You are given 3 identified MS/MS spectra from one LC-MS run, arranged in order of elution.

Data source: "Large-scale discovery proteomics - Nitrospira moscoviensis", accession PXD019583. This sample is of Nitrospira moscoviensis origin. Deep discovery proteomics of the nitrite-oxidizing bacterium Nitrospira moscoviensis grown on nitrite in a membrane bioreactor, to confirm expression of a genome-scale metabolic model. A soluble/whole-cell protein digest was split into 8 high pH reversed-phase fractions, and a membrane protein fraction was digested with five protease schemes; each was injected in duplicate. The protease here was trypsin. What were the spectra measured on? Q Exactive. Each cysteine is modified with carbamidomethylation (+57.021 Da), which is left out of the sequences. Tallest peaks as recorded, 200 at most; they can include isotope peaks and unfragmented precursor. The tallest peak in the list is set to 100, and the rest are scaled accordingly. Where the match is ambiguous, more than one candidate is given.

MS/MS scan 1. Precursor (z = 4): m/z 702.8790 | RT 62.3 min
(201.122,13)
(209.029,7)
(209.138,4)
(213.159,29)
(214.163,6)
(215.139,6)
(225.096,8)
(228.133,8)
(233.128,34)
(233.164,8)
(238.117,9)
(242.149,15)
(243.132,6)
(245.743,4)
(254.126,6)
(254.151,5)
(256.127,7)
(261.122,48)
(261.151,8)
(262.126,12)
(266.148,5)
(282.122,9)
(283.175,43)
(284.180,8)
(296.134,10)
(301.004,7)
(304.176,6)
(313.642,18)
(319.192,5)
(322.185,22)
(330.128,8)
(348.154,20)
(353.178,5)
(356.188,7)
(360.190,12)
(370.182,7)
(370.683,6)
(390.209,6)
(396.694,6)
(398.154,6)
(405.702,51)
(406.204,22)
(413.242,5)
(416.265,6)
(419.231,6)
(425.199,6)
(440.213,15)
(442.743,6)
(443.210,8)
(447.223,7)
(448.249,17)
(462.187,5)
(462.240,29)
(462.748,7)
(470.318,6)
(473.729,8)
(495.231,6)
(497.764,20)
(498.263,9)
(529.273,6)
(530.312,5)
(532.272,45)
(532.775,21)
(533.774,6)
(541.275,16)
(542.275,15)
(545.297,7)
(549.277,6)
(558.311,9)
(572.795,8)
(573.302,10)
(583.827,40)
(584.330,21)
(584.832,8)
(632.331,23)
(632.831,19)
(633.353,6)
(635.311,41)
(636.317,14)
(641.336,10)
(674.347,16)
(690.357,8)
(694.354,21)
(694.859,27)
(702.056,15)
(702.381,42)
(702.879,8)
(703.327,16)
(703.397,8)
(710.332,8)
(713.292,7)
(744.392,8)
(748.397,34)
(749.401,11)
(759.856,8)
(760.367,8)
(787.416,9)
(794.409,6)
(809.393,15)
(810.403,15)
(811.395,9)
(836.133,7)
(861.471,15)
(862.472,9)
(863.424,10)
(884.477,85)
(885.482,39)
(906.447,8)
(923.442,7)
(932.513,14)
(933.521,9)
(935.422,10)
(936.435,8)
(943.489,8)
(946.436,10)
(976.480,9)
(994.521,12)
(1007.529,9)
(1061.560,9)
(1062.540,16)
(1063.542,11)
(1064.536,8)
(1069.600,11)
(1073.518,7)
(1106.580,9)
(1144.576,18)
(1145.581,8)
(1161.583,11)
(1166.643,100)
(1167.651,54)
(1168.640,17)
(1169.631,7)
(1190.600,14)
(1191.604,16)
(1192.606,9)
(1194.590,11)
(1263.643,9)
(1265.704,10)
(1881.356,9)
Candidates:
  ALHVHHDIASLSPYVPGKPIEELQR isolated at M+2, probability 99%
Assigned peaks:
- 1166.643: y10
- 884.477: y7
- 1167.651: y10 iso1
- 405.702: b7^2
- 532.272: b10-H2O^2
- 283.175: PGK internal
- 702.381: p^4
- 583.827: y10^2
- 885.482: y7 iso1
- 462.240: b8^2
- 632.331: b12-H2O^2
- 406.204: b7^2 iso1
- 322.185: b3
- 584.330: y10^2 iso1
- 532.775: b10-H2O^2 iso1
- 348.154: SPY internal
- 497.764: b9^2
- 632.831: b12-H2O^2 iso1
- 541.275: b10^2
- 674.347: y5
- 810.403: b7
- 994.521: b9
- 360.190: PYV internal
- 1069.600: y9
- 1265.704: y11
- 641.336: b12^2
- 498.263: b9^2 iso1
- 558.311: b5
- 787.416: y6
- 1263.643: b12-H2O
- 284.180: PGK internal iso1
- 584.832: y10^2 iso2
- 545.297: y4
- 447.223: SPYV internal
- 633.353: y11^2
- 416.265: y3
- 304.176: b3-H2O
- 396.694: b7-H2O^2
- 442.743: y7^2

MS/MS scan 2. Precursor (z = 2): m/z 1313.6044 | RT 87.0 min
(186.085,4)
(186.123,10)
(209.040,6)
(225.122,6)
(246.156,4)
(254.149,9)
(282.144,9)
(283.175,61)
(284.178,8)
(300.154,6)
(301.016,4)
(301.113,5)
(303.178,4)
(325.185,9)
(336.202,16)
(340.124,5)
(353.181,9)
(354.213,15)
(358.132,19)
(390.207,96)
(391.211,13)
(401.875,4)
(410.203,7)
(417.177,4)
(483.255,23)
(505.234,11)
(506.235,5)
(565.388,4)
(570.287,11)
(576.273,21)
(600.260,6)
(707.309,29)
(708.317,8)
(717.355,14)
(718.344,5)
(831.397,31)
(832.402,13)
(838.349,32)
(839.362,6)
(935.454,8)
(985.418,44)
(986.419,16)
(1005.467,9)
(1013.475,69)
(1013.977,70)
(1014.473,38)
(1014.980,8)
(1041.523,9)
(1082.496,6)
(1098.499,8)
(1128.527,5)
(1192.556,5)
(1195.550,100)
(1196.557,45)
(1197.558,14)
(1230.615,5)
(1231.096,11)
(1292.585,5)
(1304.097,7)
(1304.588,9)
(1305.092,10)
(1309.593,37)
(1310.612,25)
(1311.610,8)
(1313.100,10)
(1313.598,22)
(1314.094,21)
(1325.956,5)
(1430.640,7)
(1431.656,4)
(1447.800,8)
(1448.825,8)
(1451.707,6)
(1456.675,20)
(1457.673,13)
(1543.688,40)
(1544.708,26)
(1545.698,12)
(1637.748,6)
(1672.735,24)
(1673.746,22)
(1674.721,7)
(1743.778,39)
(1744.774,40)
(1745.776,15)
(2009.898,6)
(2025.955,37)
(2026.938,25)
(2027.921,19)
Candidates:
  ELGAGGDPGKAESFNPIFMMADSGAR isolated at M+1, probability 99%
Assigned peaks:
- 1195.550: y11
- 390.207: y4
- 1013.977: y19^2 iso1
- 1013.475: y19^2
- 283.175: PGK internal
- 1196.557: y11 iso1
- 985.418: y9
- 1744.774: y16 iso1
- 1543.688: y14
- 1743.778: y16
- 1014.473: y19^2 iso2
- 1309.593: y12
- 2025.955: y19
- 838.349: y8
- 707.309: y7
- 1672.735: y15
- 483.255: PGKAE internal
- 1673.746: y15 iso1
- 1313.598: p^2 iso1
- 1314.094: p^2 iso2
- 576.273: y6
- 1456.675: y13
- 986.419: y9 iso1
- 354.213: PGKA internal
- 1745.776: y16 iso2
- 1197.558: y11 iso2
- 391.211: y4 iso1
- 1457.673: y13 iso1
- 505.234: y5
- 570.287: PGKAES internal
- 186.123: GK internal
- 1305.092: p-H2O^2 iso2
- 1313.100: p^2
- 282.144: b3-H2O
- 325.185: NPI internal
- 353.181: b4-H2O
- 1304.588: p-H2O^2 iso1
- 284.178: PGK internal iso1
- 1098.499: y10
- 708.317: y7 iso1
- 935.454: b11-H2O
- 1014.980: y19^2 iso3
- 410.203: b5-H2O
- 1304.097: p-H2O^2
- 1430.640: b15
- 600.260: b7
- 225.122: b2-H2O
- 1082.496: b12
- 300.154: b3
- 1292.585: y12-NH3
- 506.235: y5 iso1
- 301.113: AGGD internal
- 1431.656: b15 iso1
- 303.178: y3
- 246.156: y2
- 186.085: GAG internal

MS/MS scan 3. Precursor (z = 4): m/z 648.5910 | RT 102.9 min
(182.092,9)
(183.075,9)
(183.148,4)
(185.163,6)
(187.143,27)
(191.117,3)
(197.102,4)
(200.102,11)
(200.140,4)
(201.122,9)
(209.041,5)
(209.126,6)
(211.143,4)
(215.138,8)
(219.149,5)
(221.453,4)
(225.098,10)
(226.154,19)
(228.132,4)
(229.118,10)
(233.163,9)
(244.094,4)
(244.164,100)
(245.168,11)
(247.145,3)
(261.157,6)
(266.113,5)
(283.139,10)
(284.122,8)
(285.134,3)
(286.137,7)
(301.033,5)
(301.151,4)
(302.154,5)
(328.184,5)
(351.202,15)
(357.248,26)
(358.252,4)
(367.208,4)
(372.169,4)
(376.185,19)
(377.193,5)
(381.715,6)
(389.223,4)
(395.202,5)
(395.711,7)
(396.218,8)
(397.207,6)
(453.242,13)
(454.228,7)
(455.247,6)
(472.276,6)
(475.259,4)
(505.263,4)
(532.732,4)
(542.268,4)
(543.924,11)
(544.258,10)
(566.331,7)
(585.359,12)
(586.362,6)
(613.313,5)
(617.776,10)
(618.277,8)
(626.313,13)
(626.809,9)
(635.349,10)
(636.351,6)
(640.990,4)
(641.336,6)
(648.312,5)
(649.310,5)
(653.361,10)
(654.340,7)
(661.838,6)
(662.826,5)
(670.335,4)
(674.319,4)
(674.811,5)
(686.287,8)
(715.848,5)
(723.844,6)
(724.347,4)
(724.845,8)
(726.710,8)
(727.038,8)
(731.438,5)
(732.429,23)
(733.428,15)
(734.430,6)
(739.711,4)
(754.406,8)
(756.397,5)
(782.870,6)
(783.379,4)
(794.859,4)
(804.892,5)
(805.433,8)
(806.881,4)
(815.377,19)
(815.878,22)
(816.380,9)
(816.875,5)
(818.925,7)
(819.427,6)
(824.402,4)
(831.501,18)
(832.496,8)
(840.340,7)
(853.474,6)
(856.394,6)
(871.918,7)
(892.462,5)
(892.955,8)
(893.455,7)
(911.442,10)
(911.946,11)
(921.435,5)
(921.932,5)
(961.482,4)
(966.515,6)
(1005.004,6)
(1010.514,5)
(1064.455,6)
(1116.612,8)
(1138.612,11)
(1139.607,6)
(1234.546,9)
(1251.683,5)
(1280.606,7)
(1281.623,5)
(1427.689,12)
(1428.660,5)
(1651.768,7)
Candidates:
  QATIGISHFAQDALGDIVFLDLPK + a sodium ion in place of a proton (+21.982 Da) (site open), probability 90%
Assigned peaks:
- 244.164: y2
- 187.143: TI-CO internal
- 357.248: y3
- 732.429: y6
- 815.878: b16-NH3^2
- 226.154: y2-H2O
- 376.185: FLD internal
- 815.377: b16-H2O^2
- 831.501: y7
- 733.428: y6 iso1
- 626.313: b12-H2O^2
- 453.242: b5-H2O
- 585.359: y5
- 245.168: y2 iso1
- 1138.612: y10
- 200.102: b2
- 283.139: b3-H2O
- 229.118: LD internal
- 653.361: b7-H2O
- 225.098: SH internal
- 233.163: FL-CO internal
- 816.380: b16-NH3^2 iso1
- 182.092: b2-H2O
- 201.122: IS internal
- 626.809: b12-H2O^2 iso1
- 183.075: b2-NH3
- 892.955: y16^2 iso1
- 726.710: y20^3
- 284.122: b3-NH3
- 215.138: TI internal
- 396.218: b4-H2O
- 871.918: b17-H2O^2
- 818.925: y15^2
- 395.711: b8-H2O^2
- 893.455: y16^2 iso2
- 566.331: b6-H2O
- 454.228: b5-NH3
- 654.340: b7-NH3
- 455.247: y4-NH3
- 586.362: y5 iso1
- 1139.607: y10 iso1
- 819.427: y15^2 iso1
- 261.157: FL internal
- 472.276: y4
- 397.207: b4-NH3
- 734.430: y6 iso2
- 892.462: y16^2
- 816.875: b16-NH3^2 iso2
- 1251.683: y11
- 395.202: GISH internal
- 219.149: VF-CO internal
- 358.252: y3 iso1
- 505.263: b10-NH3^2
- 183.148: LP-CO internal
- 197.102: SH-CO internal
- 301.151: b3
- 372.169: SHF internal
- 640.990: y17^3
- 211.143: LP internal
- 228.132: y4-NH3^2
- 244.094: QD internal
- 285.134: HF internal
- 247.145: VF internal